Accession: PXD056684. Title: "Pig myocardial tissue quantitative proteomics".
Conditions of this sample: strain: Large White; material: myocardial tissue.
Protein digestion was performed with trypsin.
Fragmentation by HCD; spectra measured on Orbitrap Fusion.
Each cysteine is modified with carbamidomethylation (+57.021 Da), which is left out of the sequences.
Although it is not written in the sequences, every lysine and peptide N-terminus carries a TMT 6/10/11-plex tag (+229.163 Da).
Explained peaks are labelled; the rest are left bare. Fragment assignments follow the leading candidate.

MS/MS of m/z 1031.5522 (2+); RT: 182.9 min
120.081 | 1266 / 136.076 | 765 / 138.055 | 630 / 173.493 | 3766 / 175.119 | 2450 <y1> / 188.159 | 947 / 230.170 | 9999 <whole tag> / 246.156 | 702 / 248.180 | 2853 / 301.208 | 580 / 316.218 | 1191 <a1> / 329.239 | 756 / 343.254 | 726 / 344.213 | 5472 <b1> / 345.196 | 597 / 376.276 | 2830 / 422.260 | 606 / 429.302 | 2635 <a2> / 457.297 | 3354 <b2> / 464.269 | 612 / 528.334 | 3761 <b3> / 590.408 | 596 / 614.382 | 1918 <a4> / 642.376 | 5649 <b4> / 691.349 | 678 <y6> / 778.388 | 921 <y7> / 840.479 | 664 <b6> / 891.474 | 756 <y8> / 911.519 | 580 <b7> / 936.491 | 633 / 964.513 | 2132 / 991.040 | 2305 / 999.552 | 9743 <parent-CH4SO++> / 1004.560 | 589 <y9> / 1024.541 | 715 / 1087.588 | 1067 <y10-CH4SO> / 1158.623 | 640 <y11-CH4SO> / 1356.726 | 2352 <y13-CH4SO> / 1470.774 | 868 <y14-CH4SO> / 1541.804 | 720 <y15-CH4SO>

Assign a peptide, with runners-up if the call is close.
1. NIANPTAM(ox)LLSASNMLR, very strong, 99%